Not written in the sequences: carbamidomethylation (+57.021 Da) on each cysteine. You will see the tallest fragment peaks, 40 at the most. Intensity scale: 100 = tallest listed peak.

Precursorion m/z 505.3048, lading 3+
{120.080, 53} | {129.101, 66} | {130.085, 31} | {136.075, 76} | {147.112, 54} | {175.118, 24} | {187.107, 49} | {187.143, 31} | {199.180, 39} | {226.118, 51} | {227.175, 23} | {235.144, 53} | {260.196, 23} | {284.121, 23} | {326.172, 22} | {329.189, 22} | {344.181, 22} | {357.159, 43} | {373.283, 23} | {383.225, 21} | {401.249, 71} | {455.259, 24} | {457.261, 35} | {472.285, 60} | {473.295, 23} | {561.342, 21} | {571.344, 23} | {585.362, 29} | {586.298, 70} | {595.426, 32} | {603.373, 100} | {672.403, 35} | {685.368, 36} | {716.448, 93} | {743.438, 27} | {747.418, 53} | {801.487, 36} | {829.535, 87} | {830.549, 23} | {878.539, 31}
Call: TKPQMVLIETLIK (prob. 0.99)
Modifications: none; Error: -1.6 ppm; Share of listed intensity explained: 48%; Observed mass: 1512.893 Da; Order not shown by the fragments: T1-Q4, E9-T10
Fragment assignments: {"147.112": "y1", "260.196": "y2", "373.283": "y3", "187.143": "y3++", "603.373": "y5", "716.448": "y6", "829.535": "y7", "455.259": "b4", "586.298": "b5", "685.368": "b6", "129.101": "y1-H2O", "130.085": "y1-NH3", "585.362": "y5-H2O", "326.172": "internal IET-H2O", "344.181": "internal IET", "357.159": "internal PQM", "457.261": "internal LIET"}

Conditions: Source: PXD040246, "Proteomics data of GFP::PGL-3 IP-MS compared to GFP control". Derived from Caenorhabditis elegans. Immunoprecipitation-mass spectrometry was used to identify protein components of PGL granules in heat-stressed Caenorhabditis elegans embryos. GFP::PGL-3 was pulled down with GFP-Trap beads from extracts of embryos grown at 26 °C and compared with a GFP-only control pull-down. Experimental condition: material: embryos; treatment: heat stress (26 °C); extract: GFP-Trap immunoprecipitation. The enzyme used for digestion was trypsin. MS/MS on Orbitrap Exploris 480, fragmentation by HCD.